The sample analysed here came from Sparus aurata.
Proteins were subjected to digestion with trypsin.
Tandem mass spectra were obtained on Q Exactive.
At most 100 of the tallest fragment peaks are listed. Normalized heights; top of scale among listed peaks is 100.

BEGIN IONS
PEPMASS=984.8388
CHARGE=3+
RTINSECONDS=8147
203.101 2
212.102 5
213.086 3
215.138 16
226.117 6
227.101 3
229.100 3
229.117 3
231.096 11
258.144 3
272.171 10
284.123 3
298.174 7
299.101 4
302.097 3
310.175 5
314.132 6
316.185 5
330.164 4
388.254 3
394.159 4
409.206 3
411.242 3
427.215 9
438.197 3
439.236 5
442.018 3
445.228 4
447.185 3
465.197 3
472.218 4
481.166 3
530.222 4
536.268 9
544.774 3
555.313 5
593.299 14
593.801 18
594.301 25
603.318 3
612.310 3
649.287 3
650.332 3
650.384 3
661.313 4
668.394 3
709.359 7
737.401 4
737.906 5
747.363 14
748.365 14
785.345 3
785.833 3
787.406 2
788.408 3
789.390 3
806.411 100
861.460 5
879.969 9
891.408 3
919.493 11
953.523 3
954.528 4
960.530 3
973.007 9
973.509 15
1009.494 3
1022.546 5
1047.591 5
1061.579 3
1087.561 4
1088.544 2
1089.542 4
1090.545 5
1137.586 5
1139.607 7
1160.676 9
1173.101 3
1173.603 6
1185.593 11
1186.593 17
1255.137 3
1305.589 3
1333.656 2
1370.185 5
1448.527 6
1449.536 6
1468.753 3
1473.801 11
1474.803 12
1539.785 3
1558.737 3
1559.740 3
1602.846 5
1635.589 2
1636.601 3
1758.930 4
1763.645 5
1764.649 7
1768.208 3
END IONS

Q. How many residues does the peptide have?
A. The peptide has 26 residues.

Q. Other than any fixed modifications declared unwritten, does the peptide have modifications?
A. No, nothing to report.

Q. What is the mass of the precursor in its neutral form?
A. 2951.495 Da, calculated as (m/z − 1.00728) × 3.

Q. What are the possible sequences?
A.
- TITEYATEVWGVEPTDLKIPPPNEPR (confidence 0.99)

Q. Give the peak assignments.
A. int. TE-CO 203.101, int. PN 212.102, int. TE-H2O 213.086, b2 215.138, int. EP 227.101, int. EV 229.117, int. TE 231.096, y2 272.171, b3-H2O 298.174, int. PTD 314.132, b3 316.185, int. TEV 330.164, int. TEY 394.159, b4-H2O 427.215, int. PPNE 438.197, b4 445.228, int. TEYA 465.197, int. EVWG 472.218, int. PTDLK 555.313, y5-H2O 594.301, y5 612.310, b6-H2O 661.313, int. PTDLKI 668.394, y6 709.359, y13²⁺ 737.401, y13²⁺ isotope 737.906, y7-H2O 788.408, y7-NH3 789.390, y7 806.411, y16²⁺ 879.969, b8-H2O 891.408, y8 919.493, y17²⁺ 973.007, y17²⁺ isotope 973.509, y18²⁺ 1022.546, y9 1047.591, y20²⁺ 1137.586, y10 1160.676, y21²⁺ 1173.101, y21²⁺ isotope 1173.603, y13 1473.801, y13 isotope 1474.803, b14-H2O 1558.737, b14-H2O isotope 1559.740, y14 1602.846, y16 1758.930

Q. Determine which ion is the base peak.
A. The signal at m/z 806.411 corresponds to y7, namely the last 7 residues (PPPNEPR), charge 1+.

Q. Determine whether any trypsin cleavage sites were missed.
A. Total missed: 1 (after K18).

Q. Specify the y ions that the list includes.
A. y2, y5, y6, y7, y8, y9, y10, y13, y14, y16, y17, y18, y20 and y21.